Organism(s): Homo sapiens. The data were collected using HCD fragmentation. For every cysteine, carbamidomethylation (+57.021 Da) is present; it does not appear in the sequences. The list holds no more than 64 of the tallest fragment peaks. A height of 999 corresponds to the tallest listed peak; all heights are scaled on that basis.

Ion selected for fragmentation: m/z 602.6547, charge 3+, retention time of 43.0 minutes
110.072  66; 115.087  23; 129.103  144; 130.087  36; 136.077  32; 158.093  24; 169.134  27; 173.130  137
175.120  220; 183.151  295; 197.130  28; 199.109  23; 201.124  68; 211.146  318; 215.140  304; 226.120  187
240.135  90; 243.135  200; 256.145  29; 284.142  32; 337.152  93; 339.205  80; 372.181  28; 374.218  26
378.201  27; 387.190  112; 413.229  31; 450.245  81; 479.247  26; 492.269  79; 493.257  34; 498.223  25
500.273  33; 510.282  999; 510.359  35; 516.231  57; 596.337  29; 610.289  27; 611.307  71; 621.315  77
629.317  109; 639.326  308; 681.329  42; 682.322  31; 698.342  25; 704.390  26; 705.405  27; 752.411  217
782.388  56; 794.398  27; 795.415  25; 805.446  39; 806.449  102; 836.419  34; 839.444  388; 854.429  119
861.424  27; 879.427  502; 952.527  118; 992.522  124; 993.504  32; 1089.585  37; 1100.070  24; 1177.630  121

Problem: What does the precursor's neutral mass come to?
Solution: (m/z − 1.00728) × 3 = 1804.942 Da.

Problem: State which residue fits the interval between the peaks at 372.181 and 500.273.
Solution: The spacing of 128.092 matches lysine (K), whose residue mass is 128.095.

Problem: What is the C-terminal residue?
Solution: That is arginine (R).

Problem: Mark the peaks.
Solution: 175.120 = y1 +R; 413.229 = y3 +TH; 510.282 = y4 +P; 639.326 = y5 +E; 752.411 = y6 +I; 839.444 = y7 +S; 952.527 = y8 +I; 1177.630 = y10 +PQ; 243.135 = b2 +IE; 372.181 = b3 +E; 500.273 = b4 +K; 629.317 = b5 +E; 854.429 = b7 +PQ; 158.093 = y1-NH3; 492.269 = y4-H2O; 493.257 = y4-NH3; 621.315 = y5-H2O; 611.307 = b5-H2O; 836.419 = b7-H2O; 215.140 = a2; 173.130 = int. IS-CO; 199.109 = int. PT; 201.124 = int. IS; 226.120 = int. PQ; 339.205 = int. PQI; 387.190 = int. EEK; 516.231 = int. EEKE; 110.072 = imm(H)

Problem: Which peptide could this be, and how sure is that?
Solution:
1) IEEKEPQISIEPTHR - very high

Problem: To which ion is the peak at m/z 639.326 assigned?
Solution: Ion y5 is the peak at m/z 639.326: the last 5 residues (EPTHR), charge 1+.

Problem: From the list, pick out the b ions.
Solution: b2, b3, b4, b5 and b7.

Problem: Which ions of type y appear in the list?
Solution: y1, y3, y4, y5, y6, y7, y8 and y10.